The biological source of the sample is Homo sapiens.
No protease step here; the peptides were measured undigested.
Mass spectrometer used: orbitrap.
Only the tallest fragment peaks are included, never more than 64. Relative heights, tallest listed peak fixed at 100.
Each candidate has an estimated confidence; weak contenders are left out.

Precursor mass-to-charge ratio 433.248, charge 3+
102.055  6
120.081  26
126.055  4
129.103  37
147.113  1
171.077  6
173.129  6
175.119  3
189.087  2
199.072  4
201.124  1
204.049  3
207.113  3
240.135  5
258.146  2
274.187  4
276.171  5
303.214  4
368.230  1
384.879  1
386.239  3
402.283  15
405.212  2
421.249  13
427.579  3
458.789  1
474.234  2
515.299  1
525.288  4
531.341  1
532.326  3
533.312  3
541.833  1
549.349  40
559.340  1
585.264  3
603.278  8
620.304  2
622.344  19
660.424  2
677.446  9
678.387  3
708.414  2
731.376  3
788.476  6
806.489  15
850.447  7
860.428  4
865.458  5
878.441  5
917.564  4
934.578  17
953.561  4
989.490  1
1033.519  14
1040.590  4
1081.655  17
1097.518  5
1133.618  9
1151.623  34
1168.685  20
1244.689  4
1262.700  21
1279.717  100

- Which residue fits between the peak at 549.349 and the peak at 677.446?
  The difference is 128.097, which corresponds to lysine (K), residue mass 128.095.

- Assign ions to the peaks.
  m/z 147.113: y1 +K
m/z 303.214: y2 +R
m/z 402.283: y3 +V
m/z 549.349: y4 +F
m/z 677.446: y5 +K
m/z 806.489: y6 +E
m/z 934.578: y7 +K
m/z 1081.655: y8 +F
m/z 1168.685: y9 +S
m/z 1151.623: b9
m/z 129.103: y1-H2O
m/z 531.341: y4-H2O
m/z 532.326: y4-NH3
m/z 660.424: y5-NH3
m/z 788.476: y6-H2O
m/z 917.564: y7-NH3
m/z 458.789: y7-H2O(2+)
m/z 199.072: b2-H2O
m/z 474.234: b4-H2O
m/z 603.278: b5-H2O
m/z 731.376: b6-H2O
m/z 878.441: b7-H2O
m/z 1133.618: b9-H2O
m/z 102.055: a1
m/z 189.087: a2
m/z 240.135: int KE-H2O
m/z 258.146: int KE
m/z 276.171: int FK
m/z 368.230: int KEK-H2O
m/z 386.239: int KEK
m/z 405.212: int FKE
m/z 533.312: int FKEK
m/z 120.081: immonium F

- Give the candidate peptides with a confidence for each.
  ESFKEKFVRK 99%

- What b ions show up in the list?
  b9.

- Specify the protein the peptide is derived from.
  HIG1 domain family member 2A, mitochondrial (HIGD2A, Q9BW72), residues 33 to 42.

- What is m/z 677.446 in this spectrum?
  The peak at m/z 677.446 is assigned to y5, which represents the last 5 residues (KFVRK), charge 1+.